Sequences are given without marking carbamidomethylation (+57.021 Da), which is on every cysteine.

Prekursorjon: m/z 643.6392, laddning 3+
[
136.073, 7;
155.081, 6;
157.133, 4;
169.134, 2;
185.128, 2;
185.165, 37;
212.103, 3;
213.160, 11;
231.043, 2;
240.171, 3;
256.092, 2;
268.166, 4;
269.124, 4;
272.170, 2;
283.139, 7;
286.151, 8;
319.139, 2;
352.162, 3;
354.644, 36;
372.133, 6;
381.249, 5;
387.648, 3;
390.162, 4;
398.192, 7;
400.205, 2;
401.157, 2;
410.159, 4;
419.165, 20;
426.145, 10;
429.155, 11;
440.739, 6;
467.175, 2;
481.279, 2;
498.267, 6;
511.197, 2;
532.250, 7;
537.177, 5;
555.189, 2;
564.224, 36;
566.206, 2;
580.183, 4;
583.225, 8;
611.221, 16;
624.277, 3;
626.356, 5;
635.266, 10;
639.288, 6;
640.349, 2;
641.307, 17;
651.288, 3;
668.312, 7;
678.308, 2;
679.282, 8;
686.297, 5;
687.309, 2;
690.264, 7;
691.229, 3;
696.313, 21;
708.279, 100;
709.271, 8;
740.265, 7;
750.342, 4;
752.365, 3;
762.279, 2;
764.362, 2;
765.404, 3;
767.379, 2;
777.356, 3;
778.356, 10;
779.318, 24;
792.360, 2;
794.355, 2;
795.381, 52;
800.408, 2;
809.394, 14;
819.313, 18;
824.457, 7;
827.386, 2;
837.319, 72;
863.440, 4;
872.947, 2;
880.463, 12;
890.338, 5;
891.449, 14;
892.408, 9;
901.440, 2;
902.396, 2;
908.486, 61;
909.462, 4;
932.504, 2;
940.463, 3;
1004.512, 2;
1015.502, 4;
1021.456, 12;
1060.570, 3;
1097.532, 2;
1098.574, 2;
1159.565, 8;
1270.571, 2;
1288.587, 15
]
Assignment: unidentified

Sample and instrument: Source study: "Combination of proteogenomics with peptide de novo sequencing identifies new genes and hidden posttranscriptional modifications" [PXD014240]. Organism: Sordaria macrospora. Experimental condition: strain: R19027 (wild type); genotype: wild type; genome: PRJNA391581; material: mycelium; time: 7 days; medium: BMM liquid medium; method: trypsin digestion, pH 8. The digest was prepared with trypsin.